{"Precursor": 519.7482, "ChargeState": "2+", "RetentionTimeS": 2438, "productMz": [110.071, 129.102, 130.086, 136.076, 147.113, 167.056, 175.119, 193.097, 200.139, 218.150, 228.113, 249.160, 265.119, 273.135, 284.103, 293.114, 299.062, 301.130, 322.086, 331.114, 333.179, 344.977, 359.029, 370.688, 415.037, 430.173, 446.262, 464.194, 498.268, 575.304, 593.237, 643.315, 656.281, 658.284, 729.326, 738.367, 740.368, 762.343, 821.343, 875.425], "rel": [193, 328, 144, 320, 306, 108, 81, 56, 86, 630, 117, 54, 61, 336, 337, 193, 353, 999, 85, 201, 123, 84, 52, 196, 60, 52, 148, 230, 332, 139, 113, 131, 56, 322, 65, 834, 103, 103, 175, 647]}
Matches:
* YHYELDAK [0.99]
Modifications: none
Molecular formula: C48H67N11O15
Calculated mass: 1037.4818 Da
Mass error: +0.0 ppm
Matched intensity: 68%
Precursor neutral mass: 1037.482 Da
Residues whose order the peaks leave open: none
Fragment assignments:
147.113: y1+
218.150: y2+
333.179: y3+
446.262: y4+
575.304: y5+
738.367: y6+
875.425: y7+
301.130: b2+
464.194: b3+
593.237: b4+
821.343: b6+
129.102: y1-H2O+
130.086: y1-NH3+
200.139: y2-H2O+
273.135: a2+
265.119: YE-CO internal
293.114: YE internal
430.173: HYE internal
110.071: imm. H
136.076: imm. Y

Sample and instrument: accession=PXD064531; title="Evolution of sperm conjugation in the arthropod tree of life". Recorded for this sample: organism: Cuerna striata; material: spermatostyles (pooled from several males); extract: SDS-PAGE gel slice, in-gel tryptic digest; fraction: gel slice 4. Digestion: trypsin. Spectra were acquired on Orbitrap Fusion Lumos.